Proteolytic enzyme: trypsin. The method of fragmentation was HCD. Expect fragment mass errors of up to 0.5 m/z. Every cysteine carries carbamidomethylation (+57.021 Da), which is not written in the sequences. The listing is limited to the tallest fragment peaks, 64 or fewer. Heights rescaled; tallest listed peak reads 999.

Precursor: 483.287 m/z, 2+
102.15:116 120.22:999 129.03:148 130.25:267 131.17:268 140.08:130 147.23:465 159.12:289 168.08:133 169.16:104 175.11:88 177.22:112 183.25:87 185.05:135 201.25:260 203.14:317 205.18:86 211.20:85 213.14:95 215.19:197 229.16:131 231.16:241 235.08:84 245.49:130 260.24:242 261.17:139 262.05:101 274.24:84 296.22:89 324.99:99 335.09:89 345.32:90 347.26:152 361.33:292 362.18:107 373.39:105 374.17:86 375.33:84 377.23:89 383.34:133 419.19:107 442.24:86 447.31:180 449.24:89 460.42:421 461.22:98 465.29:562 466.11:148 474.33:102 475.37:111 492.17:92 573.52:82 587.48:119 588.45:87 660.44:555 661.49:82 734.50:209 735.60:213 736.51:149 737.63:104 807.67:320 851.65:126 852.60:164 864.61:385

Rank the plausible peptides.
TGFSLVTLK [99%]

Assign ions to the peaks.
120.22 is F immonium, 660.44 is y6+, 147.23 is y1+, 460.42 is y4+, 864.61 is y8+, 807.67 is y7+, 361.33 is y3+, 159.12 is b2+, 131.17 is a2+, 260.24 is y2+, 587.48 is b6-H2O+, 474.33 is parent-H2O++, 661.49 is y6+ iso1, 573.52 is y5+

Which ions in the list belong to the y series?
y1, y2, y3, y4, y5, y6, y7 and y8.